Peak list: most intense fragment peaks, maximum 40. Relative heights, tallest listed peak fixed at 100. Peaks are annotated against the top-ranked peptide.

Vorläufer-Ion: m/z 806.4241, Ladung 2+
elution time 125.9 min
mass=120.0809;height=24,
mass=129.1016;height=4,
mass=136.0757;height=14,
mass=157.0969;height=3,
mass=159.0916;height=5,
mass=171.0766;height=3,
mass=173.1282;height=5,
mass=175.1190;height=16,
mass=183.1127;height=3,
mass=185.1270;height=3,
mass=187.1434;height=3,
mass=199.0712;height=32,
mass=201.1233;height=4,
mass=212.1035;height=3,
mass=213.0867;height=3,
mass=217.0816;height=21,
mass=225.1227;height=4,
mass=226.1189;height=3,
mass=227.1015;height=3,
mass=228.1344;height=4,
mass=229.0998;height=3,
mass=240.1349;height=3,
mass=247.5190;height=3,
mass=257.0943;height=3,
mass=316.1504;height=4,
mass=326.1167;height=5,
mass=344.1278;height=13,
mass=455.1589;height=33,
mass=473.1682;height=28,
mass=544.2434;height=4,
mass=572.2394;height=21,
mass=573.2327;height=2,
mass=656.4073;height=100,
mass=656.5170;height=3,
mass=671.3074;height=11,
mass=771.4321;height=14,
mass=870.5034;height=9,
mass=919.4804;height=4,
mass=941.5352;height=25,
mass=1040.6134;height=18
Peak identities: 175.1190: y1 +R; 656.4073: y6; 771.4321: y7 +D; 870.5034: y8 +V; 941.5352: y9 +A; 1040.6134: y10 +V; 257.0943: b2 +C[Pyro-carbamidomethyl]L; 344.1278: b3 +S; 473.1682: b4 +E; 572.2394: b5 +V; 671.3074: b6 +V; 326.1167: b3-18; 455.1589: b4-18; 229.0998: a2; 544.2434: a5; 173.1282: int LS-28; 183.1127: int LS-18; 185.1270: int LA; 199.0712: int SE-18; 201.1233: int LS; 213.0867: int DP; 217.0816: int SE; 316.1504: int SEV
Proposed peptide: C[Pyro-carbamidomethyl]LSEVVAVDPSILAR
ID confidence: 0.75
Next best: anything else, probability 0.25

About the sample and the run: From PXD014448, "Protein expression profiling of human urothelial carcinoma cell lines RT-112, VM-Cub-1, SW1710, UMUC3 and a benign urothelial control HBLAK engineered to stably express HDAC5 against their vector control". Sample origin: Homo sapiens. Recorded for this sample: strain: HBLAK; material: cultured cells; genotype: empty vector control; health: benign urothelial; medium: CnT-Prime epithelial culture medium. Cleaved with trypsin. The instrument in this experiment was Q Exactive; ions were fragmented by HCD.